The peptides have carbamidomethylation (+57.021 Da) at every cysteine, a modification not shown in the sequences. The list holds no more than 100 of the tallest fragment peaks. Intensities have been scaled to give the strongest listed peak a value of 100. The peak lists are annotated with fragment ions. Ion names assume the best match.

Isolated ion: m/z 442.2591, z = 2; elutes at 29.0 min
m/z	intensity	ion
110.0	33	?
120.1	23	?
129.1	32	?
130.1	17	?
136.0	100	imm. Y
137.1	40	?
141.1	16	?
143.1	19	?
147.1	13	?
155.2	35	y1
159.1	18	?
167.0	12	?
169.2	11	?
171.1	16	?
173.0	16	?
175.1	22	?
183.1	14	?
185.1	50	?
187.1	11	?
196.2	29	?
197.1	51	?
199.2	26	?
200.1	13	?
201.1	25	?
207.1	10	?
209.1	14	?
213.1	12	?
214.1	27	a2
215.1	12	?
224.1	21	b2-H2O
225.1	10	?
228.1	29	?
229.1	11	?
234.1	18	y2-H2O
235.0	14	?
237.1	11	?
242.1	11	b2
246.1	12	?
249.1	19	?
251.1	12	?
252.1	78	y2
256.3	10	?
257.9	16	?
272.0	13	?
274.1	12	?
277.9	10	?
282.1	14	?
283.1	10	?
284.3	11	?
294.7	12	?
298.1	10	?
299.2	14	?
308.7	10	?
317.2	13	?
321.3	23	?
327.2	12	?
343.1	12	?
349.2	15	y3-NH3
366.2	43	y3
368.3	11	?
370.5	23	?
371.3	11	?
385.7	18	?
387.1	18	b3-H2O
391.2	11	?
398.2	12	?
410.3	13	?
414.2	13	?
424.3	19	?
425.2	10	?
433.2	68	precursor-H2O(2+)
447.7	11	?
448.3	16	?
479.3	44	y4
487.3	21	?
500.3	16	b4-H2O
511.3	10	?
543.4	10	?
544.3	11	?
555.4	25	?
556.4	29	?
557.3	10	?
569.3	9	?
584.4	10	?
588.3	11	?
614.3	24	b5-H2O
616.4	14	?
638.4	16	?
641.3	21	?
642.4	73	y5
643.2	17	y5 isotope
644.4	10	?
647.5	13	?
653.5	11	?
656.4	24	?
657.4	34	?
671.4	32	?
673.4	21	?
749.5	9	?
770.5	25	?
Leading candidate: QLYLNPK[+8.0142] [almost certain, 99%]
Chemical formula: C35[13C]6H66N8[15N]2O11 | Calculated mass: 882.5055 Da | Matched intensity: 30% | Bonds covered: 5 of 6 | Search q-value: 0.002 | From protein: Condensin complex subunit 1 (NCAPD2, Q15021) | Observed mass: 882.504 Da

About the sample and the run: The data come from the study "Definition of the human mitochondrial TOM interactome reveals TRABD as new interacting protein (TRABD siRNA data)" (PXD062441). The sample is from Homo sapiens. The sample: strain: HEK293 Flp-In T-REx; material: whole cell lysate; medium: SILAC DMEM high glucose with 10% dialyzed FBS; time: 72 h after siRNA transfection; silac mix: TRABD siRNA versus non-targeting siRNA. The proteins underwent trypsin digestion. Spectra were acquired by HCD fragmentation; the instrument was Orbitrap Ascend. Fragments were measured at unit resolution, so match them within 0.5 m/z.